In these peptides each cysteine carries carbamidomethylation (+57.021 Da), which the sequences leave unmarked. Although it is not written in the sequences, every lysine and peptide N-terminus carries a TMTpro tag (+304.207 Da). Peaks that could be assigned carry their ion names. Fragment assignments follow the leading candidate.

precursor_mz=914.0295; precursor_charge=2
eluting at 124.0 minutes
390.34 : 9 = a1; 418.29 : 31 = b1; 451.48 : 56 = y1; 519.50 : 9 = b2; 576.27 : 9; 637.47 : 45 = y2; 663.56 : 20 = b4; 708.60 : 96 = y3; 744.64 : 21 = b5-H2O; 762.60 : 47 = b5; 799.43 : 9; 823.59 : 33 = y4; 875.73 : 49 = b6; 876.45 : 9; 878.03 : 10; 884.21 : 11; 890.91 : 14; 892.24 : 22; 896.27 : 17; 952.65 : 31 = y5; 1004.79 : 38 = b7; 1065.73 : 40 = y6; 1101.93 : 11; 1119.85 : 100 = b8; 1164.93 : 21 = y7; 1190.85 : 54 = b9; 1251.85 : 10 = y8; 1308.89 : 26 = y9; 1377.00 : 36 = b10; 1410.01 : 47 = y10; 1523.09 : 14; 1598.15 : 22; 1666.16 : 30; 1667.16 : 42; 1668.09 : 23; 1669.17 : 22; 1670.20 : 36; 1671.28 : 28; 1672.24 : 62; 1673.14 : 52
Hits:
1) LTGSVLEDAWK - 0.99
PTMs: only the fixed ones; Chemical formula: C71[13C]14H137N15[15N]4O24; Calculated monoisotopic mass: 1826.0435 Da; Observed mass: 1826.044 Da; Stretches of unproven order: none

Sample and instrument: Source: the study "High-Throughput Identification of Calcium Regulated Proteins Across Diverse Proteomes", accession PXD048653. The sample was taken from Homo sapiens. Proteome integral solubility alteration (PISA) thermal stability assays were used to find proteins whose thermostability changes with calcium, across human cell lysate, yeast lysate and mouse mitochondria. In these runs, HEK293T lysates treated with EGTA, calcium, magnesium or calcium plus magnesium were heated over a 42-62 °C gradient, and the soluble fractions were TMTpro-multiplexed and fractionated. Sample details: strain: HEK293T; material: cell lysate, soluble fraction after heating; treatment: thermal gradient 42-62 °C (PISA). Protease used: trypsin. Which instrument and fragmentation? Orbitrap Eclipse and CID. Fragment m/z values are accurate only to about 0.5.